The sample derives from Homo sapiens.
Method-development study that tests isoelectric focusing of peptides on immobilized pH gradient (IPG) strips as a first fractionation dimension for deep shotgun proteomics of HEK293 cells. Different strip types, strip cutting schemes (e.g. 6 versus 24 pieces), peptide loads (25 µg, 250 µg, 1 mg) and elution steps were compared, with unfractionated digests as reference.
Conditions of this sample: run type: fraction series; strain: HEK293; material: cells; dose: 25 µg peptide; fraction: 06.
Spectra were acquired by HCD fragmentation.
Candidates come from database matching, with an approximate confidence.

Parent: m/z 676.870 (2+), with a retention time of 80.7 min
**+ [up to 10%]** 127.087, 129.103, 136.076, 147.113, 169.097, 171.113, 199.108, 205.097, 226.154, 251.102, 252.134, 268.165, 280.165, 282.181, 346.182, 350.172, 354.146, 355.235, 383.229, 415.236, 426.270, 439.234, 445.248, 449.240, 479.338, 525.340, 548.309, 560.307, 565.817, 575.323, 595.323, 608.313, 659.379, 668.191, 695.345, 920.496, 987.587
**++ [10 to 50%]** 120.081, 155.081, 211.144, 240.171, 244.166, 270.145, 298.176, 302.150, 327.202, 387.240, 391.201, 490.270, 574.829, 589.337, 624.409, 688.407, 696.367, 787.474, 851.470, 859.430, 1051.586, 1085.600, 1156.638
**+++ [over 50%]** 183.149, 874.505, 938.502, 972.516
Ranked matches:
- FGPISYVVVM[+15.9949]PK (confidence 99%)
Monoisotopic mass: 1351.7210 Da; Intensity explained: 57%; Backbone bonds with an ion: 10 of 11; Protein: Heterogeneous nuclear ribonucleoprotein L (HNRNPL, P14866); Precursor neutral mass: 1351.725 Da; Order not fixed by the main ion series: F1-G2
Ions assigned: 147.113 [y1], 244.166 [y2], 391.201 [y3], 490.270 [y4], 589.337 [y5], 688.407 [y6], 851.470 [y7], 938.502 [y8], 1051.586 [y9], 574.829 [y10²⁺], 205.097 [b2], 302.150 [b3], 415.236 [b4], 129.103 [y1-H2O], 226.154 [y2-H2O], 327.202 [y3-CH4SO], 426.270 [y4-CH4SO], 525.340 [y5-CH4SO], 624.409 [y6-CH4SO], 787.474 [y7-CH4SO], 874.505 [y8-CH4SO], 920.496 [y8-H2O], 987.587 [y9-CH4SO], 565.817 [y10-H2O²⁺], 387.240 [a4], 268.165 [GPI internal], 280.165 [PIS-H2O internal], 298.176 [PIS internal], 346.182 [VVM[+15.9949] internal], 350.172 [SYV internal], 445.248 [VVVM[+15.9949] internal], 449.240 [SYVV internal], 560.307 [PISYV internal], 659.379 [PISYVV internal], 120.081 [F immonium], 136.076 [Y immonium]